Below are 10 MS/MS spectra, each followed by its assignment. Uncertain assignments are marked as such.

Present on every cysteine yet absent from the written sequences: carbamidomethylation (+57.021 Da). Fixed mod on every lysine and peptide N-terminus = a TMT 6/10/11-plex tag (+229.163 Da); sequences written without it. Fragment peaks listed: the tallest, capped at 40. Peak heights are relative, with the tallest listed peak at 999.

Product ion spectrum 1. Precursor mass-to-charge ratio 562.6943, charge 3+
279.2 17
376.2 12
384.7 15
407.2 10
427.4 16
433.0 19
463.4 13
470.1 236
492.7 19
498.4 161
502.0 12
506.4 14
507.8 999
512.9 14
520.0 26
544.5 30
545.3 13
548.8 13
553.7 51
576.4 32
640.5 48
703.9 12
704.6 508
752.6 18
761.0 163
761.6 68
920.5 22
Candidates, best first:
1. KIPQILQQIF, confident
Mods: only the fixed ones
Calculated monoisotopic mass: 1685.0646 Da
Error: -2.1 ppm
Cleavage: one end was not made by the enzyme
Assigned peaks:
279.2 17 unassigned
376.2 12 unassigned
384.7 15 unassigned
407.2 10 unassigned
427.4 16 unassigned
433.0 19 unassigned
463.4 13 unassigned
470.1 236 unassigned
492.7 19 unassigned
498.4 161 unassigned
502.0 12 unassigned
506.4 14 unassigned
507.8 999 unassigned
512.9 14 unassigned
520.0 26 b5^2
544.5 30 unassigned
545.3 13 unassigned
548.8 13 unassigned
553.7 51 unassigned
576.4 32 b6^2
640.5 48 b7^2
703.9 12 unassigned
704.6 508 b8^2
752.6 18 unassigned
761.0 163 b9^2
761.6 68 y6
920.5 22 unassigned

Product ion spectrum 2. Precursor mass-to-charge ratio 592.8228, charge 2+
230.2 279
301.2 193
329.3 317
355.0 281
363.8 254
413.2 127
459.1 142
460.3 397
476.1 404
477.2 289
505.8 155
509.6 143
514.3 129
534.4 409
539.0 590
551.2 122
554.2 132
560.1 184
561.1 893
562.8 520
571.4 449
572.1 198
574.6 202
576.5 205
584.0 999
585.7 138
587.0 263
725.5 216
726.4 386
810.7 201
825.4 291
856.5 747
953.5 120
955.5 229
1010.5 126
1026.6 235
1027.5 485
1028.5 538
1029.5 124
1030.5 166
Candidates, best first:
1. VMEHVQGR, confident
Mods: only the fixed ones
Calculated monoisotopic mass: 1183.6335 Da
Error: -2.0 ppm
Cleavage: one end was not made by the enzyme
Assigned peaks:
230.2 279 y4^2
301.2 193 a1
329.3 317 b1
355.0 281 unassigned
363.8 254 unassigned
413.2 127 b5^2
459.1 142 y4
460.3 397 b2
476.1 404 unassigned
477.2 289 unassigned
505.8 155 b7^2
509.6 143 unassigned
514.3 129 unassigned
534.4 409 unassigned
539.0 590 unassigned
551.2 122 unassigned
554.2 132 unassigned
560.1 184 unassigned
561.1 893 unassigned
562.8 520 unassigned
571.4 449 unassigned
572.1 198 unassigned
574.6 202 unassigned
576.5 205 unassigned
584.0 999 parent-H2O^2
585.7 138 unassigned
587.0 263 unassigned
725.5 216 y6
726.4 386 b4
810.7 201 unassigned
825.4 291 b5
856.5 747 y7
953.5 120 b6
955.5 229 unassigned
1010.5 126 b7
1026.6 235 unassigned
1027.5 485 unassigned
1028.5 538 unassigned
1029.5 124 unassigned
1030.5 166 unassigned

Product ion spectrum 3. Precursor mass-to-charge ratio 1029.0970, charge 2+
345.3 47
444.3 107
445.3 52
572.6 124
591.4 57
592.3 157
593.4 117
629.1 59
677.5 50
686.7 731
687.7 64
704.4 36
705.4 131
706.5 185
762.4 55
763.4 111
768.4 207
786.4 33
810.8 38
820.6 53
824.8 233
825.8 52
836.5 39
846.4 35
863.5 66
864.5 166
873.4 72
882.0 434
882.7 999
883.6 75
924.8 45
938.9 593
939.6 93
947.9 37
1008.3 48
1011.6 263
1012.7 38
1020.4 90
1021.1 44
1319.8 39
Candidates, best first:
1. TLQTLKLDYIDLY, confident
Mods: only the fixed ones
Calculated monoisotopic mass: 2056.1862 Da
Error: -3.3 ppm
Cleavage: one end was not made by the enzyme
Assigned peaks:
345.3 47 unassigned
444.3 107 b2
445.3 52 unassigned
572.6 124 b3
591.4 57 unassigned
592.3 157 unassigned
593.4 117 unassigned
629.1 59 b7^2
677.5 50 unassigned
686.7 731 y5 or b8^2
687.7 64 unassigned
704.4 36 unassigned
705.4 131 unassigned
706.5 185 unassigned
762.4 55 unassigned
763.4 111 unassigned
768.4 207 unassigned
786.4 33 unassigned
810.8 38 unassigned
820.6 53 unassigned
824.8 233 b10^2
825.8 52 unassigned
836.5 39 unassigned
846.4 35 unassigned
863.5 66 unassigned
864.5 166 y12^2
873.4 72 unassigned
882.0 434 b11^2
882.7 999 unassigned
883.6 75 unassigned
924.8 45 unassigned
938.9 593 b12^2
939.6 93 unassigned
947.9 37 unassigned
1008.3 48 unassigned
1011.6 263 unassigned
1012.7 38 unassigned
1020.4 90 parent-H2O^2
1021.1 44 unassigned
1319.8 39 unassigned

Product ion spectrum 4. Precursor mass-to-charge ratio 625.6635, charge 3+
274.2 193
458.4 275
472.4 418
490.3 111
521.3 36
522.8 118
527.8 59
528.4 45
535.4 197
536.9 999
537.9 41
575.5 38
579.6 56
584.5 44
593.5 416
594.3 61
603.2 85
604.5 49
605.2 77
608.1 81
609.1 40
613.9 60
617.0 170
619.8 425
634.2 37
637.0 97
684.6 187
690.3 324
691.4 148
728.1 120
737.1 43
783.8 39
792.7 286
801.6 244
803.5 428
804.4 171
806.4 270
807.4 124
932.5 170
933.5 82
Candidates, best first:
1. YQLGDHELSLSEVR, confident
Mods: only the fixed ones
Calculated monoisotopic mass: 1873.9737 Da
Error: -2.7 ppm
Cleavage: one end was not made by the enzyme
Assigned peaks:
274.2 193 y2
458.4 275 unassigned
472.4 418 b6^2
490.3 111 y4
521.3 36 b2
522.8 118 unassigned
527.8 59 b7-H2O^2
528.4 45 unassigned
535.4 197 y9^2
536.9 999 b7^2
537.9 41 unassigned
575.5 38 unassigned
579.6 56 unassigned
584.5 44 unassigned
593.5 416 b8^2
594.3 61 unassigned
603.2 85 y5
604.5 49 unassigned
605.2 77 unassigned
608.1 81 unassigned
609.1 40 unassigned
613.9 60 unassigned
617.0 170 unassigned
619.8 425 parent-H2O^3
634.2 37 b3
637.0 97 b9^2
684.6 187 b10-H2O^2
690.3 324 y6
691.4 148 unassigned
728.1 120 unassigned
737.1 43 b11^2
783.8 39 unassigned
792.7 286 unassigned
801.6 244 b12^2
803.5 428 y7
804.4 171 y7 isotope
806.4 270 b5
807.4 124 b5 isotope
932.5 170 y8
933.5 82 y8 isotope

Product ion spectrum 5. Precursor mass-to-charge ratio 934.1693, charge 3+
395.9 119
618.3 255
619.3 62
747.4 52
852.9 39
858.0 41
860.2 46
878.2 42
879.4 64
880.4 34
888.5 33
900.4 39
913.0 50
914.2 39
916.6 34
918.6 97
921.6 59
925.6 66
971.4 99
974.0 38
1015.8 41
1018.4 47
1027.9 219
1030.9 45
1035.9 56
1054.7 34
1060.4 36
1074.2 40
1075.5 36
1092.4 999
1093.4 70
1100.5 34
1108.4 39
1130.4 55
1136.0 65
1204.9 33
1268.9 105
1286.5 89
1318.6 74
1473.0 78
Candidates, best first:
1. LKPECLGDISVGNVLEPGAGAVM(ox), probable
Mods: oxidation on M23
Calculated monoisotopic mass: 2799.4916 Da
Error: -2.0 ppm
Cleavage: one end was not made by the enzyme
Assigned peaks:
395.9 119 unassigned
618.3 255 y7
619.3 62 y7 isotope
747.4 52 y8
852.9 39 unassigned
858.0 41 unassigned
860.2 46 y9
878.2 42 unassigned
879.4 64 unassigned
880.4 34 unassigned
888.5 33 unassigned
900.4 39 unassigned
913.0 50 unassigned
914.2 39 unassigned
916.6 34 unassigned
918.6 97 unassigned
921.6 59 b13^2
925.6 66 unassigned
971.4 99 b14^2
974.0 38 unassigned
1015.8 41 unassigned
1018.4 47 unassigned
1027.9 219 b15^2
1030.9 45 unassigned
1035.9 56 unassigned
1054.7 34 unassigned
1060.4 36 unassigned
1074.2 40 unassigned
1075.5 36 unassigned
1092.4 999 b16^2
1093.4 70 unassigned
1100.5 34 unassigned
1108.4 39 unassigned
1130.4 55 y12
1136.0 65 unassigned
1204.9 33 b19^2
1268.9 105 b21^2
1286.5 89 unassigned
1318.6 74 unassigned
1473.0 78 unassigned

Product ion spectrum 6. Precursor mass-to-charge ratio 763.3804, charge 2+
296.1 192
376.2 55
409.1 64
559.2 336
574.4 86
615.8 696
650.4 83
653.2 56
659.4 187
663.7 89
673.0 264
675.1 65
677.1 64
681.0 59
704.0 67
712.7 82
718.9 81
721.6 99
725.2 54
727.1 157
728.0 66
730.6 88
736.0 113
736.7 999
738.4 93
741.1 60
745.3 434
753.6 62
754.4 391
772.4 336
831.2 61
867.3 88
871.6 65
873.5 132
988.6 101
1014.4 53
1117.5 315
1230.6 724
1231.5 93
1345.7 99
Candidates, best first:
1. QDSVITDEINY, confident
Mods: only the fixed ones
Calculated monoisotopic mass: 1524.7511 Da
Error: -3.2 ppm
Cleavage: one end was not made by the enzyme
Assigned peaks:
296.1 192 y2
376.2 55 unassigned
409.1 64 y3
559.2 336 unassigned
574.4 86 unassigned
615.8 696 unassigned
650.4 83 unassigned
653.2 56 y5
659.4 187 b4
663.7 89 unassigned
673.0 264 unassigned
675.1 65 unassigned
677.1 64 unassigned
681.0 59 unassigned
704.0 67 unassigned
712.7 82 unassigned
718.9 81 unassigned
721.6 99 unassigned
725.2 54 unassigned
727.1 157 unassigned
728.0 66 unassigned
730.6 88 unassigned
736.0 113 unassigned
736.7 999 unassigned
738.4 93 unassigned
741.1 60 unassigned
745.3 434 unassigned
753.6 62 unassigned
754.4 391 unassigned
772.4 336 b5
831.2 61 unassigned
867.3 88 y7
871.6 65 unassigned
873.5 132 b6
988.6 101 b7
1014.4 53 unassigned
1117.5 315 b8
1230.6 724 b9
1231.5 93 b9 isotope
1345.7 99 unassigned

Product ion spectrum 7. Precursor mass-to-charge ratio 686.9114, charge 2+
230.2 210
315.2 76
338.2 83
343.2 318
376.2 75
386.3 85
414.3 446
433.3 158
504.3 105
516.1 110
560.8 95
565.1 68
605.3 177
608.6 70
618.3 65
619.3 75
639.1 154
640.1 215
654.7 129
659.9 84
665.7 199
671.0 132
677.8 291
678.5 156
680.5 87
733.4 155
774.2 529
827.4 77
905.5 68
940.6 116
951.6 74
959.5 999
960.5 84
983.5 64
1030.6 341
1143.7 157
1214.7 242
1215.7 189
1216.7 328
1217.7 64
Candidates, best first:
1. LAPEQTAGK, confident
Mods: only the fixed ones
Calculated monoisotopic mass: 1371.8128 Da
Error: -3.3 ppm
Cleavage: one end was not made by the enzyme
Assigned peaks:
230.2 210 unassigned
315.2 76 a1
338.2 83 unassigned
343.2 318 b1
376.2 75 y1
386.3 85 a2
414.3 446 b2
433.3 158 y2
504.3 105 y3
516.1 110 y8^2
560.8 95 unassigned
565.1 68 unassigned
605.3 177 y4
608.6 70 unassigned
618.3 65 unassigned
619.3 75 unassigned
639.1 154 unassigned
640.1 215 unassigned
654.7 129 unassigned
659.9 84 unassigned
665.7 199 unassigned
671.0 132 unassigned
677.8 291 parent-H2O^2
678.5 156 unassigned
680.5 87 unassigned
733.4 155 y5
774.2 529 unassigned
827.4 77 unassigned
905.5 68 unassigned
940.6 116 b7
951.6 74 unassigned
959.5 999 y7
960.5 84 y7 isotope
983.5 64 unassigned
1030.6 341 y8
1143.7 157 unassigned
1214.7 242 unassigned
1215.7 189 unassigned
1216.7 328 unassigned
1217.7 64 unassigned

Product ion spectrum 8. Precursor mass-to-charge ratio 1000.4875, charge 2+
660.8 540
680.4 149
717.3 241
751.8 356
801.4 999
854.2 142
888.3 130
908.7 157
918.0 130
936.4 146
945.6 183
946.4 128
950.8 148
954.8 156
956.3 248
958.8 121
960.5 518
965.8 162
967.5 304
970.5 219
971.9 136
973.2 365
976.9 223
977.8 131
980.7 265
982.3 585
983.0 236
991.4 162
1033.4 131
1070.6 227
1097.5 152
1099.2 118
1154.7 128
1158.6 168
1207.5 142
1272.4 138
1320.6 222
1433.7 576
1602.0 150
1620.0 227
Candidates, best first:
1. AVEM(ox)SEEADILSVSQF, probable
Mods: oxidation on M4
Calculated monoisotopic mass: 1998.9659 Da
Error: -2.7 ppm
Cleavage: one end was not made by the enzyme
Assigned peaks:
660.8 540 unassigned
680.4 149 y6
717.3 241 unassigned
751.8 356 unassigned
801.4 999 unassigned
854.2 142 unassigned
888.3 130 unassigned
908.7 157 y8
918.0 130 unassigned
936.4 146 unassigned
945.6 183 unassigned
946.4 128 unassigned
950.8 148 unassigned
954.8 156 unassigned
956.3 248 unassigned
958.8 121 unassigned
960.5 518 unassigned
965.8 162 unassigned
967.5 304 unassigned
970.5 219 unassigned
971.9 136 unassigned
973.2 365 unassigned
976.9 223 unassigned
977.8 131 unassigned
980.7 265 unassigned
982.3 585 unassigned
983.0 236 unassigned
991.4 162 parent-H2O^2
1033.4 131 unassigned
1070.6 227 unassigned
1097.5 152 unassigned
1099.2 118 unassigned
1154.7 128 unassigned
1158.6 168 unassigned
1207.5 142 b9
1272.4 138 unassigned
1320.6 222 b10
1433.7 576 b11
1602.0 150 b13-H2O
1620.0 227 b13

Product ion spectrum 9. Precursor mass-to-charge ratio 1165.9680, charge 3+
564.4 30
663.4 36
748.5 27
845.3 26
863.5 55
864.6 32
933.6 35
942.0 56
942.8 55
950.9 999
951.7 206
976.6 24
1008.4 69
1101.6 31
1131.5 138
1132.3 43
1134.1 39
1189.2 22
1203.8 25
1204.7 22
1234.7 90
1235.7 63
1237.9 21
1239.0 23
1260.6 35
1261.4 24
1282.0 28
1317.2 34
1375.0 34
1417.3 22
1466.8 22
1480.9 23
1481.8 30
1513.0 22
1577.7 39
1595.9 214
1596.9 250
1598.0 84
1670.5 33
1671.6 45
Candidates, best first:
1. IEFEGQSVDFVDPNKQN(deam)LIAEVSTK, likely
2. IEFEGQSVDFVDPN(deam)KQNLIAEVSTK, unlikely
3. IEFEGQSVDFVDPNKQ(deam)NLIAEVSTK, unlikely
Assigned peaks for the leading candidate:
564.4 30 y3
663.4 36 y4
748.5 27 b4
845.3 26 unassigned
863.5 55 y6
864.6 32 y6 isotope
933.6 35 b6
942.0 56 unassigned
942.8 55 unassigned
950.9 999 y13^2
951.7 206 unassigned
976.6 24 y7
1008.4 69 unassigned
1101.6 31 b8-H2O
1131.5 138 y16^2
1132.3 43 unassigned
1134.1 39 unassigned
1189.2 22 y17^2
1203.8 25 unassigned
1204.7 22 unassigned
1234.7 90 b9
1235.7 63 b9 isotope
1237.9 21 unassigned
1239.0 23 y18^2
1260.6 35 b18^2
1261.4 24 unassigned
1282.0 28 unassigned
1317.2 34 b19^2
1375.0 34 y21^2
1417.3 22 b21^2
1466.8 22 b22^2
1480.9 23 b11
1481.8 30 unassigned
1513.0 22 y23^2
1577.7 39 unassigned
1595.9 214 b12
1596.9 250 b12 isotope
1598.0 84 unassigned
1670.5 33 unassigned
1671.6 45 unassigned

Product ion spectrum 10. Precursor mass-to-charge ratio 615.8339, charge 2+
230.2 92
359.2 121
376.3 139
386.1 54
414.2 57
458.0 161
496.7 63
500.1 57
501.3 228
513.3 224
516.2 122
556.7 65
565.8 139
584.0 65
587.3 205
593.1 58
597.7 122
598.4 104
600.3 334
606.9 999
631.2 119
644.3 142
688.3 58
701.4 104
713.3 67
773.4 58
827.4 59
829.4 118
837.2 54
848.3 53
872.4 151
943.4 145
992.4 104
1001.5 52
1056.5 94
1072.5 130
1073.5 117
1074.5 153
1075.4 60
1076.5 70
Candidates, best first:
1. EVENQNLR, confident
Mods: only the fixed ones
Calculated monoisotopic mass: 1229.6567 Da
Error: -2.8 ppm
Cleavage: one end was not made by the enzyme
Assigned peaks:
230.2 92 unassigned
359.2 121 b1
376.3 139 unassigned
386.1 54 unassigned
414.2 57 unassigned
458.0 161 unassigned
496.7 63 unassigned
500.1 57 unassigned
501.3 228 unassigned
513.3 224 y4-NH3
516.2 122 unassigned
556.7 65 unassigned
565.8 139 unassigned
584.0 65 unassigned
587.3 205 b3
593.1 58 unassigned
597.7 122 unassigned
598.4 104 unassigned
600.3 334 unassigned
606.9 999 parent-H2O^2
631.2 119 unassigned
644.3 142 y5
688.3 58 unassigned
701.4 104 b4
713.3 67 unassigned
773.4 58 y6
827.4 59 unassigned
829.4 118 b5
837.2 54 unassigned
848.3 53 unassigned
872.4 151 y7
943.4 145 b6
992.4 104 unassigned
1001.5 52 unassigned
1056.5 94 b7
1072.5 130 unassigned
1073.5 117 unassigned
1074.5 153 unassigned
1075.4 60 unassigned
1076.5 70 unassigned

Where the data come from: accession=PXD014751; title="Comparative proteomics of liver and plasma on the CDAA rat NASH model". Taxonomy: Rattus norvegicus. Sample conditions: strain: Han Wistar (RjHan:WI); time: 12 weeks on diet; diet: CDAA and CSAA animals mixed in one TMT plex. The digestion used trypsin. Acquisition: CID on Orbitrap Fusion Lumos. The fragment scans are low resolution (about ±0.5 m/z).